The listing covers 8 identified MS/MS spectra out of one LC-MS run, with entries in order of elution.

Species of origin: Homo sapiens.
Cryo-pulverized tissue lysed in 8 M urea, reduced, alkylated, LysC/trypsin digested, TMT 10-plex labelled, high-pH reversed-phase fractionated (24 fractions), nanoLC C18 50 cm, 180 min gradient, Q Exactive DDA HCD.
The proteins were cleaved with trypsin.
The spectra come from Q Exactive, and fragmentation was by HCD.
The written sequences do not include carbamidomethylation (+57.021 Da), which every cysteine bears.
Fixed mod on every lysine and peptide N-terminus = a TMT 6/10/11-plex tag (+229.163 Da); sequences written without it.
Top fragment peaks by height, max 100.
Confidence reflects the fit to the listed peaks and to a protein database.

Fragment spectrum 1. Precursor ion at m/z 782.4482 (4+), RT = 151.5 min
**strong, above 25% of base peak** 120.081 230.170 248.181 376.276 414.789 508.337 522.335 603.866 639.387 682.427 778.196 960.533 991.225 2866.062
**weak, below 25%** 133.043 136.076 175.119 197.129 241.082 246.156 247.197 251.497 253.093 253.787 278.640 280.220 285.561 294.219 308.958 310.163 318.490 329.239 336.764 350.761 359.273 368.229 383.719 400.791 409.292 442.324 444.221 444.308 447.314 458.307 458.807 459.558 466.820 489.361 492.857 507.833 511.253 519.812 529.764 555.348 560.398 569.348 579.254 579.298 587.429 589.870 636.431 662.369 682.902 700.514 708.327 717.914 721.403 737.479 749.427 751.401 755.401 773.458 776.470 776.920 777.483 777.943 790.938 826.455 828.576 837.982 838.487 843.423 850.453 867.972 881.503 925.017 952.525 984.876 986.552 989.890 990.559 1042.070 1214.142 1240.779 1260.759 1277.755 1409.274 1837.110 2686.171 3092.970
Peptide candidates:
  KLQSQYASSEATISQLRSELAK selected as M+1 | 0.99
Calculated monoisotopic mass: 3124.7701 Da; Bond coverage: 16 of 21; From protein: Early endosome antigen 1 (EEA1, Q15075)
Fragment annotation:
136.076	imm Y
230.170	intact tag
294.219	b_1^2+
350.761	b_2^2+
376.276	y_1
414.789	b_3^2+
447.314	y_2
458.307	b_4^2+
458.807	b_4^2+ iso1
522.335	b_5^2+
560.398	y_3
587.429	b_1
603.866	b_6^2+
639.387	b_7^2+
682.902	b_8^2+
700.514	b_2
773.458	y_12^2+
776.470	y_5
777.943	prec-NH3^4+
778.196	prec-NH3^4+ iso1
790.938	b_10^2+
826.455	b_11^2+
828.576	b_3
837.982	y_13^2+
838.487	y_13^2+ iso1
867.972	b_12-H2O^2+
881.503	y_14^2+
925.017	y_15^2+
960.533	y_16^2+
1042.070	y_17^2+
1260.759	y_9
1277.755	b_7

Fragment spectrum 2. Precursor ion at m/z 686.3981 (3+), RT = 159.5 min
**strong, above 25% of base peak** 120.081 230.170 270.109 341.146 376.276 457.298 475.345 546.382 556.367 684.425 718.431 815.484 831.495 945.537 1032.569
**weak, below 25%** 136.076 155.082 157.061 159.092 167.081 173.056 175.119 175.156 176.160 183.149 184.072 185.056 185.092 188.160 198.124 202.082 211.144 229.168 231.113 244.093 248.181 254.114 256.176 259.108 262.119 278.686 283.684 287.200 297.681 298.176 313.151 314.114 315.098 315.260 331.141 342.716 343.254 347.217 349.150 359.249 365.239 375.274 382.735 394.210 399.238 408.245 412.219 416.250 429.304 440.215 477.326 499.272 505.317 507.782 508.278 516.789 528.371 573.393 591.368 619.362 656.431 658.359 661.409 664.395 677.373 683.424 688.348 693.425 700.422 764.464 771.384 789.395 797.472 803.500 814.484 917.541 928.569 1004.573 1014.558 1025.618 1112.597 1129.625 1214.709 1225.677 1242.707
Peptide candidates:
  LNVQFNSPLPGDAVK | 0.99
Calculated monoisotopic mass: 2056.1723 Da; Precursor error: +0.1 ppm; Bond coverage: 14 of 14; From protein: Filamin-B (FLNB, O75369)
Fragment annotation:
120.081	imm F
155.082	int. PG
167.081	int. SP-H2O
173.056	int. GD
183.149	int. PL-CO
184.072	int. NS-H2O
185.092	int. SP
202.082	int. NS
211.144	int. PL
230.170	intact tag
244.093	int. GDA
262.119	int. FN
270.109	int. PGD
298.176	int. SPL
315.260	a_1
331.141	int. FNS-H2O
341.146	int. PGDA
343.254	b_1
349.150	int. FNS
359.249	y_1-NH3
376.276	y_1
399.238	y_6-H2O^2+
408.245	y_6^2+
412.219	int. NSPL
429.304	a_2
440.215	int. PGDAV
457.298	b_2
475.345	y_2
528.371	a_3
546.382	y_3
556.367	b_3
656.431	a_4
661.409	y_4
684.425	b_4
700.422	y_5-H2O
718.431	y_5
797.472	y_6-H2O
803.500	a_5
815.484	y_6
831.495	b_5
917.541	a_6
928.569	y_7
945.537	b_6
1004.573	a_7
1014.558	b_7-H2O
1025.618	y_8
1032.569	b_7
1112.597	b_8-NH3
1129.625	b_8
1214.709	a_9
1225.677	b_9-NH3
1242.707	b_9

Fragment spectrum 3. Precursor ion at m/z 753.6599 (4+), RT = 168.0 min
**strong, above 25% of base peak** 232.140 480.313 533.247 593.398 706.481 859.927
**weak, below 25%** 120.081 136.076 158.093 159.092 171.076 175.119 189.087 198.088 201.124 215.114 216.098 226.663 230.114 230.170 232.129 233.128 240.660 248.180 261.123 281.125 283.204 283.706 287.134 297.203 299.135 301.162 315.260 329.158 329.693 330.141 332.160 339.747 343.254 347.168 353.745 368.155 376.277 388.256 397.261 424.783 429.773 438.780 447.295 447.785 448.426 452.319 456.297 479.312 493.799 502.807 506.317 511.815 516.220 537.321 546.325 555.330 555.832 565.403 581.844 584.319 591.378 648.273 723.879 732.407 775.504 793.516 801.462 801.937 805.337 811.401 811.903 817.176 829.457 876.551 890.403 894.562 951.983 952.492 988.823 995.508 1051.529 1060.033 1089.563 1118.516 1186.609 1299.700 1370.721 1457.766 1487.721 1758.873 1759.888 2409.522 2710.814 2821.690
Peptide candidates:
  IHLISTQSAIPYALRVELEDWN[+0.9840]GR | 0.99
Calculated monoisotopic mass: 3010.6079 Da; Precursor error: +0.9 ppm; Bond coverage: 17 of 23; From protein: Fibrinogen gamma chain (FGG, P02679)
Fragment annotation:
136.076	imm Y
158.093	y_1-NH3
159.092	imm W
171.076	int. ST-H2O
175.119	y_1
189.087	int. ST
198.088	int. QS-H2O
201.124	int. IS
215.114	y_2-NH3
216.098	int. QS
230.114	int. TQ
230.170	intact tag
232.140	y_2
233.128	int. PY-CO
240.660	b_2^2+
261.123	int. PY
287.134	int. QSA
297.203	b_3^2+
315.260	a_1
329.158	y_3-H2O
330.141	y_3-NH3
332.160	int. PYA
343.254	b_1
347.168	y_3
353.745	b_4^2+
388.256	b_5-H2O^2+
397.261	b_5^2+
438.780	b_6-H2O^2+
447.785	b_6^2+
452.319	a_2
480.313	b_2
502.807	b_7-H2O^2+
511.815	b_7^2+
516.220	y_4-NH3
533.247	y_4
546.325	b_8-H2O^2+
555.330	b_8^2+
555.832	b_8^2+ iso1
565.403	a_3
581.844	b_9-H2O^2+
593.398	b_3
648.273	y_5
706.481	b_4
775.504	b_5-H2O
793.516	b_5
811.401	y_13^2+
811.903	y_13^2+ iso1
859.927	y_14^2+
876.551	b_6-H2O
890.403	y_7
894.562	b_6
951.983	y_16^2+
952.492	y_16^2+ iso1
995.508	y_17^2+
1118.516	y_9

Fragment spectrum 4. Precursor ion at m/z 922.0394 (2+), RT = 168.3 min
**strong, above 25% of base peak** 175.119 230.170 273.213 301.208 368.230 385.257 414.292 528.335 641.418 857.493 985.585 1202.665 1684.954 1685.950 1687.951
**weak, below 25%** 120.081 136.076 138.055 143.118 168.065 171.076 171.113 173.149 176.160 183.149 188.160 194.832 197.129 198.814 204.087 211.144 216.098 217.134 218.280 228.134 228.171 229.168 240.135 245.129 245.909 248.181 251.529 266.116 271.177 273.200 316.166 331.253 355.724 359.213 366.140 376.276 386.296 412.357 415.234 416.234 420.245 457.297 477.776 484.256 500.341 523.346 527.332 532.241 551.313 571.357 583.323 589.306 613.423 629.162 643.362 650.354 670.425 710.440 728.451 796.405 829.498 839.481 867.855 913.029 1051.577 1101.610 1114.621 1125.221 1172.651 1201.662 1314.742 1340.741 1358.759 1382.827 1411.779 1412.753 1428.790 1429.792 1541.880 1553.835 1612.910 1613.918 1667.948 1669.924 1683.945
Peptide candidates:
  ALNISEPFAVSVPLR selected as M+1 | 0.99
Calculated monoisotopic mass: 1841.0614 Da; Bond coverage: 12 of 14; From protein: Rho GTPase-activating protein 31 (ARHGAP31, Q2M1Z3)
Fragment annotation:
120.081	imm F
143.118	int. AV-CO
171.113	int. AV
175.119	y_1
183.149	int. PL-CO
197.129	int. VP
211.144	int. PL
217.134	int. PF-CO
228.134	int. LN
230.170	intact tag
245.129	int. PF
271.177	y_2-NH3
273.213	a_1
301.208	b_1
316.166	int. PFA
368.230	y_3-NH3
385.257	y_3
386.296	a_2
414.292	b_2
415.234	int. PFAV
500.341	a_3
528.335	b_3
571.357	y_5
613.423	a_4
641.418	b_4
670.425	y_6
710.440	b_5-H2O
728.451	b_5
829.498	a_6
839.481	b_6-H2O
857.493	b_6
913.029	prec-NH3^2+
985.585	y_9
1101.610	b_8
1114.621	y_10
1172.651	b_9
1201.662	y_11
1202.665	y_11 iso1
1314.742	y_12
1340.741	b_11-H2O
1358.759	b_11
1428.790	y_13
1429.792	y_13 iso1
1541.880	y_14
1667.948	b_14

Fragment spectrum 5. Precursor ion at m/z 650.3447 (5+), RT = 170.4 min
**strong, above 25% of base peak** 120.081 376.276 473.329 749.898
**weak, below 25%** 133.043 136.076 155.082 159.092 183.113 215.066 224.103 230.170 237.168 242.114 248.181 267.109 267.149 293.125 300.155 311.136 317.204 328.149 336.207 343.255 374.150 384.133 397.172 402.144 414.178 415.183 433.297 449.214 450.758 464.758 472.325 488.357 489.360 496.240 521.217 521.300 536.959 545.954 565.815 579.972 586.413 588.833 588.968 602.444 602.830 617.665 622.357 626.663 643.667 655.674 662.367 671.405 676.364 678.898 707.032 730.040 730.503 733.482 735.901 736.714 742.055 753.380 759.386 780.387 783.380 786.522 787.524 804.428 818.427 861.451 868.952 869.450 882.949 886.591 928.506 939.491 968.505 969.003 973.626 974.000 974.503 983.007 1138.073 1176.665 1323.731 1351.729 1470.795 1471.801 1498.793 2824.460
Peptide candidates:
  IGRDQELYFFHELSPGSCFFLPK selected as M+2 | 0.99
Calculated monoisotopic mass: 3244.6785 Da; Bond coverage: 16 of 22; From protein: Threonine--tRNA ligase 1, cytoplasmic (TARS1, P26639)
Fragment annotation:
120.081	imm F
133.043	imm C(cam)
136.076	imm Y
155.082	int. PG
224.103	int. SPG-H2O
230.170	intact tag
237.168	y_2^2+
242.114	int. SPG
267.109	int. HE
336.207	b_4^2+
343.255	b_1
376.276	y_1
402.144	int. PGSC
414.178	int. FHE
464.758	b_6^2+
473.329	y_2
521.300	b_7^2+
545.954	b_11^3+
586.413	y_3
588.968	b_12^3+
602.830	b_8^2+
626.663	b_13^3+
655.674	b_14^3+
671.405	b_4
676.364	b_9^2+
707.032	b_16^3+
733.482	y_4
749.898	b_10^2+
818.427	b_11^2+
882.949	b_12^2+
928.506	b_6
939.491	b_13^2+
974.000	b_14-H2O^2+
974.503	b_14-NH3^2+
983.007	b_14^2+
1323.731	a_9
1351.729	b_9
1470.795	a_10
1471.801	a_10 iso1
1498.793	b_10

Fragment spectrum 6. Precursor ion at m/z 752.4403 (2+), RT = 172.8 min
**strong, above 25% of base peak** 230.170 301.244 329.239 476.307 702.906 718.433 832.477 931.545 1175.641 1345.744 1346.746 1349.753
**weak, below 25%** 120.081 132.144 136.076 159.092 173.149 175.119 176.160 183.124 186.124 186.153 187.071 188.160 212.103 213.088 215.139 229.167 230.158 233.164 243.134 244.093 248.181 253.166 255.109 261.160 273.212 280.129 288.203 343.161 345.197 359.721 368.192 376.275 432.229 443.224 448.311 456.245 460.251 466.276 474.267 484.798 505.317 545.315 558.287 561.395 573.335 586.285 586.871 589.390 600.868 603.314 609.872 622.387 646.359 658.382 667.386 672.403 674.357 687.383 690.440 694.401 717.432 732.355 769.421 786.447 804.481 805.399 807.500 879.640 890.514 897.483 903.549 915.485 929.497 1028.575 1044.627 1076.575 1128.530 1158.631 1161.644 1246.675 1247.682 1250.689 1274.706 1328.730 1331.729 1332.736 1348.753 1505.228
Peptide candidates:
  VFLENVIRDAV | 0.99
Calculated monoisotopic mass: 1502.8660 Da; Precursor error: +0.1 ppm; Bond coverage: 9 of 10; From protein: Histone H4 (H4C1, P62805)
Fragment annotation:
120.081	imm F
187.071	int. DA
215.139	int. LE-CO
230.170	intact tag
233.164	int. FL-CO
243.134	int. LE
244.093	int. EN
261.160	int. FL
301.244	a_1
329.239	b_1
343.161	int. ENV
443.224	y_4-NH3
448.311	a_2
456.245	int. LENV
460.251	y_4
476.307	b_2
561.395	a_3
573.335	y_5
589.390	b_3
600.868	b_8^2+
658.382	b_9^2+
672.403	y_6
690.440	a_4
718.433	b_4
769.421	y_7-NH3
786.447	y_7
804.481	a_5
832.477	b_5
897.483	y_8-H2O
903.549	a_6
915.485	y_8
931.545	b_6
1028.575	y_9
1044.627	b_7
1175.641	y_10

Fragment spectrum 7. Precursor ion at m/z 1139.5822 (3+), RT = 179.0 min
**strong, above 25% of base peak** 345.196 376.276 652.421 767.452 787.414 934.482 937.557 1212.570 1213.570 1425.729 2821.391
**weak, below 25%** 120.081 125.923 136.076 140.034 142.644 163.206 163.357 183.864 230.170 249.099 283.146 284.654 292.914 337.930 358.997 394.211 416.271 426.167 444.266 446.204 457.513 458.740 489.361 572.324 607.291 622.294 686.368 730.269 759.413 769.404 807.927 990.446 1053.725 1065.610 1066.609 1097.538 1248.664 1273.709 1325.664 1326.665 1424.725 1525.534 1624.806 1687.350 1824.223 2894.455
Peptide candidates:
  DVQNTFYDIVAELGAM[+15.9949]EHAQAVDYIK selected as M+2 | 0.99
Calculated monoisotopic mass: 3413.7219 Da; Bond coverage: 18 of 25; From protein: NADPH--cytochrome P450 reductase (POR, P16435)
Fragment annotation:
120.081	imm F
136.076	imm Y
230.170	intact tag
345.196	b_1
376.276	y_1
416.271	a_2
426.167	int. FYD
444.266	b_2
489.361	y_2
572.324	b_3
652.421	y_3
686.368	b_4
767.452	y_4
769.404	b_5-H2O
787.414	b_5
934.482	b_6
937.557	y_6
1065.610	y_7
1066.609	y_7 iso1
1097.538	b_7
1212.570	b_8
1213.570	b_8 iso1
1273.709	y_9
1325.664	b_9
1326.665	b_9 iso1
1424.725	b_10
1425.729	b_10 iso1
1624.806	b_12

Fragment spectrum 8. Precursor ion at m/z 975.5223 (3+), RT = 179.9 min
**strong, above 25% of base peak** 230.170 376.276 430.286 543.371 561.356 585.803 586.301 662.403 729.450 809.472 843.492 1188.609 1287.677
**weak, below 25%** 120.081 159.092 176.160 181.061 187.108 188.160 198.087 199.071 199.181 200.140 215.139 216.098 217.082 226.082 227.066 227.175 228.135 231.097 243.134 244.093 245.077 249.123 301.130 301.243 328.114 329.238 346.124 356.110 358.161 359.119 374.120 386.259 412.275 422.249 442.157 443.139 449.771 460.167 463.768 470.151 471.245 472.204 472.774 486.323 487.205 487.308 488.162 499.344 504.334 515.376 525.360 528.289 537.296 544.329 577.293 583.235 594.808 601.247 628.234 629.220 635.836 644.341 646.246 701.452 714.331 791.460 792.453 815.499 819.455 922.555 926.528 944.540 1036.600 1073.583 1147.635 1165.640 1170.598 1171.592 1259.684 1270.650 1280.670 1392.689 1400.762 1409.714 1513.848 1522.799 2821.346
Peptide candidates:
  VTIWNTEDVILEDENIFTGQK selected as M+2 | 0.99
Calculated monoisotopic mass: 2921.5428 Da; Bond coverage: 20 of 20; From protein: Fer-1-like protein 6 (FER1L6, Q2WGJ9)
Fragment annotation:
120.081	imm F
159.092	imm W
198.087	int. NT-H2O
199.181	int. IL-CO
200.140	int. NI-CO
215.139	int. TI
216.098	int. NT
217.082	int. ED-CO
226.082	int. EN-H2O
227.066	int. ED-H2O
227.175	int. IL
228.135	int. NI
230.170	intact tag
231.097	int. TE
243.134	int. LE
244.093	int. EN
245.077	int. ED
249.123	int. FT
301.130	int. WN
301.243	a_1
328.114	int. TED-H2O
329.238	b_1
346.124	int. TED
356.110	int. EDE-H2O
358.161	int. LED
359.119	int. DEN
374.120	int. EDE
376.276	y_1
412.275	b_2-H2O
430.286	b_2
460.167	int. NTED
471.245	int. ILED
472.204	int. DENI
486.323	y_2-H2O
487.205	int. LEDE
487.308	y_2-NH3
488.162	int. EDEN
504.334	y_2
515.376	a_3
525.360	b_3-H2O
543.371	b_3
544.329	y_3-NH3
561.356	y_3
662.403	y_4
701.452	a_4
729.450	b_4
791.460	y_5-H2O
792.453	y_5-NH3
809.472	y_5
815.499	a_5
843.492	b_5
922.555	y_6
926.528	b_6-H2O
944.540	b_6
1036.600	y_7
1073.583	b_7
1147.635	y_8-H2O
1165.640	y_8
1170.598	b_8-H2O
1171.592	b_8-NH3
1188.609	b_8
1259.684	a_9
1270.650	b_9-NH3
1280.670	y_9
1287.677	b_9
1392.689	y_10-NH3
1400.762	b_10
1409.714	y_10
1513.848	b_11
1522.799	y_11